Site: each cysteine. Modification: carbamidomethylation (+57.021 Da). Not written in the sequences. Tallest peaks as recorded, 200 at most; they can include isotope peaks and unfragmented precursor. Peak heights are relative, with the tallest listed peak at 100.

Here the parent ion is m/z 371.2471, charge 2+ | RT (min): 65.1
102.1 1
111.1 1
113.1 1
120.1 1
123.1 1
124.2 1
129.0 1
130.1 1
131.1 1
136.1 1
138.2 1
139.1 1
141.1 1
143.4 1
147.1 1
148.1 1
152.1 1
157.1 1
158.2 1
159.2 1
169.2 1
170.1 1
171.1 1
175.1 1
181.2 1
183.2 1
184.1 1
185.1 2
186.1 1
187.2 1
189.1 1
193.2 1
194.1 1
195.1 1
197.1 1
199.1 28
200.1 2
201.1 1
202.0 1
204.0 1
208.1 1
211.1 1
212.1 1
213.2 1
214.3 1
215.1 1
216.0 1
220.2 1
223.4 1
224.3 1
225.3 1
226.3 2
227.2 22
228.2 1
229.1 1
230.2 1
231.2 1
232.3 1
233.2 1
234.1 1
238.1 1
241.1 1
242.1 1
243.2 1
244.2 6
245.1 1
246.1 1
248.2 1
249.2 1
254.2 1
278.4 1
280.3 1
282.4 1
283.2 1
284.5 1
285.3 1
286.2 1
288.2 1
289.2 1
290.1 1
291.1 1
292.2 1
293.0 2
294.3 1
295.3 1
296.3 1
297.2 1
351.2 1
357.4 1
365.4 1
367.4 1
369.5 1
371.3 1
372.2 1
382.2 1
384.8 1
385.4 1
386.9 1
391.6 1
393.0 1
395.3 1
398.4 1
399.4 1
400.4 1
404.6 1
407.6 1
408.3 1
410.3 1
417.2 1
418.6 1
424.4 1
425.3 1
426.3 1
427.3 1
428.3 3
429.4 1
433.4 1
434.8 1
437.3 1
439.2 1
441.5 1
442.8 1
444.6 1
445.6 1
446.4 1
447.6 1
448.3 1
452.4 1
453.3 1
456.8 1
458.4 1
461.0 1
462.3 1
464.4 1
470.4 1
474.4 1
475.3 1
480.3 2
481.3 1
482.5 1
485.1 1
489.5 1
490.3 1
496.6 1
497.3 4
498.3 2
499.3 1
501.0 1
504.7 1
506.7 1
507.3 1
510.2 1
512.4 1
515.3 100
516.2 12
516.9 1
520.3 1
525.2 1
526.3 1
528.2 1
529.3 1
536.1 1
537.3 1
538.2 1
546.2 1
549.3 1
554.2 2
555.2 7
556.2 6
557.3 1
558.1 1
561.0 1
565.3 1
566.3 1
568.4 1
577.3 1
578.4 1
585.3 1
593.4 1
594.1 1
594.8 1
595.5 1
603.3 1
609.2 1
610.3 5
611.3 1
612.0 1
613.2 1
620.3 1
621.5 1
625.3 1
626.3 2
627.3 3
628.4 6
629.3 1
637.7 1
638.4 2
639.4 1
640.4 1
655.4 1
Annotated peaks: 199.1 a2, 226.3 y2-H2O, 227.2 b2, 244.2 y2, 428.3 y4, 429.4 y4 M+1, 480.3 b5-H2O, 481.3 b5-H2O M+1, 497.3 y5-H2O, 515.3 y5, 516.2 y5 M+1, 610.3 y6-H2O, 611.3 y6-H2O M+1, 628.4 y6, 629.3 y6 M+1
Ranking: {"LLSAIPK": 0.99}
Modified residues: none; Theoretical neutral mass: 740.4796 Da; Error: +0.0 ppm; Matched intensity: 72%; Bond coverage: 4 of 6; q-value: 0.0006

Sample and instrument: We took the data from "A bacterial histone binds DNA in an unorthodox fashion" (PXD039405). Digestion was done with trypsin. Fragmentation type: CID. Low-resolution MS/MS; allow 0.5 m/z on fragment masses.